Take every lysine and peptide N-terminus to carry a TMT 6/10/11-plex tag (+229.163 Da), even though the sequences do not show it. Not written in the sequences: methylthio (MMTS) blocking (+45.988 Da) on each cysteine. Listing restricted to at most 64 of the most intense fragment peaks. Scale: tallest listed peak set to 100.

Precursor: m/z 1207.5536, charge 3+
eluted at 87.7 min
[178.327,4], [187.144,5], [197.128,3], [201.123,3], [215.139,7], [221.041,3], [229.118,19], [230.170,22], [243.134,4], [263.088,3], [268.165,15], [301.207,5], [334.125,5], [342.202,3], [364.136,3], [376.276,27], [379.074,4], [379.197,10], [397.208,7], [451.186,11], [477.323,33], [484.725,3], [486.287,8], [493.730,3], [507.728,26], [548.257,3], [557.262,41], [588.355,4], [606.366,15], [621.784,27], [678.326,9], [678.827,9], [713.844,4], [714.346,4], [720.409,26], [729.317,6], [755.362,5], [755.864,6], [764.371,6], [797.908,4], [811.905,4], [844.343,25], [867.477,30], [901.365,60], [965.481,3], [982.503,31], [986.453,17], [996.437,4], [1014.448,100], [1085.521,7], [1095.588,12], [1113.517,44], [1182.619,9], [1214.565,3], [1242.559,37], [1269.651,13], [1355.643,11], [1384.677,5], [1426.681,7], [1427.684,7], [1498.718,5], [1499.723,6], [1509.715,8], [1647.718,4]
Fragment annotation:
b7	1014.448
b6	901.365
b8	1113.517
b9	1242.559
y2	477.323
y6	982.503
y5	867.477
y1	376.276
y4	720.409
b5	844.343
cleaved tag	230.170
int. VE	229.118
a7	986.453
y3	606.366
y9	1269.651
y7	1095.588
b10	1355.643
y8	1182.619
b3	486.287
b12-H2O	1509.715
int. TI	215.139
b11 M+1	1427.684
a8	1085.521
b11	1426.681
y11 M+1	1499.723
b4	729.317
b1	301.207
int. TI-CO	187.144
int. ICA	334.125
y11	1498.718
y10	1384.677
y3-H2O	588.355
int. EL	243.134
y12	1647.718
b7-H2O	996.437
int. CND	379.074
int. LVE	342.202
y6-NH3	965.481
int. CA	221.041
int. TIC	364.136
int. TI-H2O	197.128
int. SL	201.123
a9	1214.565
int. IC	263.088
Likeliest peptide: AGQY[Phospho]DGLVELATICALCNDSSLDFNETK, 0.99
Calculated monoisotopic mass: 3619.6361 Da
Precursor error: +0.8 ppm
Matched intensity: 76%
Bond coverage: 22 of 27
Source protein: Sarcoplasmic/endoplasmic reticulum calcium ATPase 1 (Atp2a1, Q8R429)
Position in protein: 404-431
Neutral mass: 3619.639 Da
Stretches of unproven order: G2-Q3, T12-L16

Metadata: The sample material stems from Mus musculus. Experimental condition: strain: C57BL/6J; material: quadriceps muscle; extract: TiO2 phosphopeptide enrichment (acetyl-lysine flow-through); sex: male; mixed groups: young, aged, aged + Corylin, pooled reference. Digestion protease: trypsin. The instrument in this experiment was Orbitrap Fusion Lumos.